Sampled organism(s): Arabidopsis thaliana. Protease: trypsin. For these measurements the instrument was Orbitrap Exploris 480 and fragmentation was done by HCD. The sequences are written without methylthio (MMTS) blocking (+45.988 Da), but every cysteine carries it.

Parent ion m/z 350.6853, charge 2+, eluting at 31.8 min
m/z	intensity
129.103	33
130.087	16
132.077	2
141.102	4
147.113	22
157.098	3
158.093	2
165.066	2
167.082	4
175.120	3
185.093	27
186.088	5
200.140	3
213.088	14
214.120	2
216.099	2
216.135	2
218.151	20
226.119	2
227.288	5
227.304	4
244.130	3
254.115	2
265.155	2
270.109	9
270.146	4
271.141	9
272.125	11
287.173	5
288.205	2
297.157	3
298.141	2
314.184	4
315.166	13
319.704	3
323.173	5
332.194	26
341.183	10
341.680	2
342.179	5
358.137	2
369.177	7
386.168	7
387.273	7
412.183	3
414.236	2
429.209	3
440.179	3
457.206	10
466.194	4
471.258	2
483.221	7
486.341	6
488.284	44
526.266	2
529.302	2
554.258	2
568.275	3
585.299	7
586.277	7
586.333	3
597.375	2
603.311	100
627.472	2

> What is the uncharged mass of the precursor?
The calculation (m/z − 1.00728) × 2 returns 699.356 Da.

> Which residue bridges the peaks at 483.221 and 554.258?
Peak-to-peak difference 71.037; matches alanine (A), residue mass 71.037.

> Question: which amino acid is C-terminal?
That is lysine (K).

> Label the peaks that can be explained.
y6 = 603.31, y5 = 488.28, y1-H2O = 129.10, a2 = 185.09, y3 = 332.19, y1 = 147.11, y2 = 218.15, y1-NH3 = 130.09, b2 = 213.09, y3-NH3 = 315.17, int. DGV = 272.13, a4 = 341.18, int. GVN = 271.14, b3 = 270.11, y6-H2O = 585.30, int. DGVN = 386.17, b4 = 369.18, b5 = 483.22, int. GVNA = 342.18, int. NA = 186.09, b5-NH3 = 466.19, y3-H2O = 314.18, int. GV = 157.10, y2-H2O = 200.14, int. NA-CO = 158.09, int. VN = 214.12, p-H2O^2+ = 341.68, b6 = 554.26, a6 = 526.27, y5-NH3 = 471.26, y4-NH3 = 414.24, y4^2+ = 216.14

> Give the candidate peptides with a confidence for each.
1. PDGVNAK 0.99

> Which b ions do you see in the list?
b2, b3, b4, b5 and b6.

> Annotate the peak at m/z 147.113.
m/z 147.113 corresponds to y1, i.e. the last residue (K), charge 1+.

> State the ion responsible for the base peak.
m/z 603.311 is due to y6, that is, the last 6 residues (DGVNAK), charge 1+.

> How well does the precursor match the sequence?
+1.3 ppm, based on a calculated m/z of 350.6849.